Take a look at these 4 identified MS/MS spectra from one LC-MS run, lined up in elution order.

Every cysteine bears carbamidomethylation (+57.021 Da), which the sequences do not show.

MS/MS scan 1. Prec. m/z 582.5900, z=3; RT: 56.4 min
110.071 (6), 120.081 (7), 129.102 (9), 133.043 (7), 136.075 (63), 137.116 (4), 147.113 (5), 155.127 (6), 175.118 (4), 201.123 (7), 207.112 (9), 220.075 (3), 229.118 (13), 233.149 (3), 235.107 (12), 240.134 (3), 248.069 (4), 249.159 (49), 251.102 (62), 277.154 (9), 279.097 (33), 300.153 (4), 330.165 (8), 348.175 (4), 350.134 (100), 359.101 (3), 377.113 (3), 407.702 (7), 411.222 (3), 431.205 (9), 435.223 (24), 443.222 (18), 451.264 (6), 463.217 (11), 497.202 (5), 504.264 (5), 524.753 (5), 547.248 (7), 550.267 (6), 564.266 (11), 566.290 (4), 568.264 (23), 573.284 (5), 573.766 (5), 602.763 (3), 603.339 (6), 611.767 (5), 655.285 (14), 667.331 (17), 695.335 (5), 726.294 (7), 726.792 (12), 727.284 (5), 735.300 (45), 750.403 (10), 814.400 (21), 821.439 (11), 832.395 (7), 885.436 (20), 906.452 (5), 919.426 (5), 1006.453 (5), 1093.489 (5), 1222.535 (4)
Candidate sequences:
* YICSESSSHEDYIR (0.90)
Precursor error: +6.8 ppm
Order not shown by the fragments: Y1-I2, Y12-I13
Peaks accounted for:
Imm-H 110.071
Imm-C(cam) 133.043
Imm-Y 136.075
y1 175.118
a2 249.159
b2 277.154
internal CSE-H2O 359.101
internal CSE 377.113
y3 451.264
y9(2+) 547.248
y4 566.290
y10-H2O(2+) 602.763
y10(2+) 611.767
y11(2+) 655.285
y5 695.335
y12-H2O(2+) 726.294
y12-NH3(2+) 726.792
y12(2+) 735.300
y6 832.395
y7 919.426
y8 1006.453
y9 1093.489
y10 1222.535

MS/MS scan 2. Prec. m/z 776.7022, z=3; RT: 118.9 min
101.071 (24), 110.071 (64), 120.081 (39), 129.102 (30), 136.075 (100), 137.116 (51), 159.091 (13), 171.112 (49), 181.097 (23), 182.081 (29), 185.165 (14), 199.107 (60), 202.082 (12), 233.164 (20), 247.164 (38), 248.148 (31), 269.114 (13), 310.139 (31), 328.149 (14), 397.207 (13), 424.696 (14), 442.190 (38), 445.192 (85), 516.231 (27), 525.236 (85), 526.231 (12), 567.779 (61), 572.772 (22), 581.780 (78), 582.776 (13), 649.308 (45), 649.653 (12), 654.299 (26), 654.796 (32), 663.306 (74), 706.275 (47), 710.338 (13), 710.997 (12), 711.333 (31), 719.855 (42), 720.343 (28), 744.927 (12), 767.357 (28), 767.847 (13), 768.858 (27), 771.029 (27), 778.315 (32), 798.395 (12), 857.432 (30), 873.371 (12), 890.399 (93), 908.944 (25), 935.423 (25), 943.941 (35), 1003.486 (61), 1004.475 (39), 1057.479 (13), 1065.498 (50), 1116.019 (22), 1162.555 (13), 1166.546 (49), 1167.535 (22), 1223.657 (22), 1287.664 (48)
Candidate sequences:
* PTENPTAHSNLYILAGHENSY (0.99)
Precursor error: +1.3 ppm
Order not shown by the fragments: P5-A7, L14-A15, G16-H17, E18-N19
Peaks accounted for:
Imm-H 110.071
Imm-Y 136.075
a2 171.112
b2-H2O 181.097
y1 182.081
b2 199.107
internal SN 202.082
y2 269.114
b3-H2O 310.139
b3 328.149
b8(2+) 424.696
b4 442.190
b10-H2O(2+) 516.231
b10(2+) 525.236
b11-H2O(2+) 572.772
b11(2+) 581.780
b12-H2O(2+) 654.299
b12-NH3(2+) 654.796
b12(2+) 663.306
y6 706.275
b7 711.333
b13(2+) 719.855
parent-NH3(3+) 771.029
y8-NH3 873.371
y8 890.399
b17(2+) 908.944
b9 935.423
y17(2+) 943.941
y9 1003.486
y19(2+) 1065.498
y20(2+) 1116.019
b11 1162.555
y10 1166.546

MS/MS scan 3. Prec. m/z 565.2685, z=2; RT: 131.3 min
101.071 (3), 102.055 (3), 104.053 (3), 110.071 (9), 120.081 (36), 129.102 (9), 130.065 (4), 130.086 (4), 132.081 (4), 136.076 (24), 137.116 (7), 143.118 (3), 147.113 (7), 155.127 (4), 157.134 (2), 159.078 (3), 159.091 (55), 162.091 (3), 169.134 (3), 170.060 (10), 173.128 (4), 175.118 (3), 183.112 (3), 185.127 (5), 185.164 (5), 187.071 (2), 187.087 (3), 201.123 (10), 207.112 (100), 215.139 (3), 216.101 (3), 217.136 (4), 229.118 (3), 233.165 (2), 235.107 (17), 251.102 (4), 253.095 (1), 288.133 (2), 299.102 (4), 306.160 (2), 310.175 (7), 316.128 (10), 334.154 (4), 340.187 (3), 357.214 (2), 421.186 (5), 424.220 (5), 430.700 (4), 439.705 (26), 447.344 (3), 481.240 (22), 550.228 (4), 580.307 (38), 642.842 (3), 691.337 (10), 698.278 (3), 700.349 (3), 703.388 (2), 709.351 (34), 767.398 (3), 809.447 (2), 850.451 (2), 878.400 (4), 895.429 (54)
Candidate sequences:
* SFWEVGNYK (0.99)
Precursor error: -1.4 ppm
Order not shown by the fragments: S1-F2
Peaks accounted for:
Imm-E 102.055
Imm-F 120.081
y1-H2O 129.102
y1-NH3 130.086
Imm-Y 136.076
y1 147.113
Imm-W 159.091
internal EV-CO 201.123
a2 207.112
internal EV 229.118
b2 235.107
internal WE-CO 288.133
internal FW-CO 306.160
y2 310.175
internal WE 316.128
internal FW 334.154
b3 421.186
y3 424.220
y7-NH3(2+) 439.705
y4 481.240
b4 550.228
y5 580.307
y6-H2O 691.337
y6 709.351
y7-NH3 878.400
y7 895.429

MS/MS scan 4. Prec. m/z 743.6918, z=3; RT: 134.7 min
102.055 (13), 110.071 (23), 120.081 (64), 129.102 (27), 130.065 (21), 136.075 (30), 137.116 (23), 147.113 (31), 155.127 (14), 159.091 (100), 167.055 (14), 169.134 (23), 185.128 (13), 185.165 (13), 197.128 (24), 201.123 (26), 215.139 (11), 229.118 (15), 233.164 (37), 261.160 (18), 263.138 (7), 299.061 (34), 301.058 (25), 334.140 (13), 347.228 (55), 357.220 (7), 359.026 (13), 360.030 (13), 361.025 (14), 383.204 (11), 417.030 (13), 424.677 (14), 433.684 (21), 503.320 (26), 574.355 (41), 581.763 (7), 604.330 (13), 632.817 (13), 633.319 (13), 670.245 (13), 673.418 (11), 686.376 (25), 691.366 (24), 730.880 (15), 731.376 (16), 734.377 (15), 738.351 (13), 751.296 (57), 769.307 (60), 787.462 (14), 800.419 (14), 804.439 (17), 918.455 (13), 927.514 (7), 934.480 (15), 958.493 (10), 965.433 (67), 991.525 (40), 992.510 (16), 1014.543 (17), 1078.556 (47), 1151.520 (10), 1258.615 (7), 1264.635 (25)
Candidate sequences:
* GEHGDSSVPVWSGM[Oxidation]NVAGVSLK (0.99)
Precursor error: +0.2 ppm
Order not shown by the fragments: G1-S7, G13-M14, G18-V19, S20-L21
Peaks accounted for:
Imm-E 102.055
Imm-H 110.071
y1-H2O 129.102
y1 147.113
Imm-W 159.091
internal VP-CO 169.134
internal VP 197.128
internal SL 201.123
y4-NH3(2+) 215.139
y3 347.228
b9-H2O(2+) 424.677
b9(2+) 433.684
y5 503.320
y6 574.355
y12(2+) 632.817
y12(2+) iso1 633.319
b7 670.245
y7 673.418
y14(2+) 730.880
y14(2+) iso1 731.376
b8-H2O 751.296
b8 769.307
y8 787.462
b10 965.433
y10 991.525
y11 1078.556
b11 1151.520
y12 1264.635

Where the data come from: The sample is from Homo sapiens. How were the ions fragmented? By HCD.